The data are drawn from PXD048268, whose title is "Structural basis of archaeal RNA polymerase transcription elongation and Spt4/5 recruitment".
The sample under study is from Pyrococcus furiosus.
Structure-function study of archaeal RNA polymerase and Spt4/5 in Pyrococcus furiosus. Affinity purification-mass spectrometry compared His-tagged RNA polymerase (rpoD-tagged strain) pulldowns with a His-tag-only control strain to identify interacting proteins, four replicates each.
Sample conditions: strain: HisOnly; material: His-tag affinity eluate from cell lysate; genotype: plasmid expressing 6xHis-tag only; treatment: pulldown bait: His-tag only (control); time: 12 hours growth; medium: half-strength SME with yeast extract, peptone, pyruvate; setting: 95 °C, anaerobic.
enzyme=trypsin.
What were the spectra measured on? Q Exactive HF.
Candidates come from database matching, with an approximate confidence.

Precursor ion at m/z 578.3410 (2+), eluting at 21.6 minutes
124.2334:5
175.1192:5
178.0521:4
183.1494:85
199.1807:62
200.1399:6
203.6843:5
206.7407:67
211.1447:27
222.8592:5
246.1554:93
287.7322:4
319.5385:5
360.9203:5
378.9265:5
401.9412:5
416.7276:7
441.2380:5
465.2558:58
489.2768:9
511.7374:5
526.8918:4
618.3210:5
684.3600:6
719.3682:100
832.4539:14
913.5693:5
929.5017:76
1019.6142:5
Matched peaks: 175.1192 [y(1)], 246.1554 [y(2)], 489.2768 [y(4)], 618.3210 [y(5)], 719.3682 [y(6)], 832.4539 [y(7)], 416.7276 [y(7)++], 929.5017 [y(8)], 465.2558 [y(8)++], 199.1807 [a(2)], 183.1494 [internal IP-CO], 211.1447 [internal IP], 684.3600 [internal PITEKD]
Call: IIPITEKDAR
Certainty: almost certain
Modifications: none
Calculated mass: 1154.6659 Da
Mass error: +1.3 ppm
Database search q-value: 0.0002
Source protein: Acetate--CoA ligase [ADP-forming] II subunit beta (acdBII, Q8TZY8)
Taxon: Pyrococcus furiosus
Neutral mass: 1154.667 Da
Stretches of unproven order: K7-D8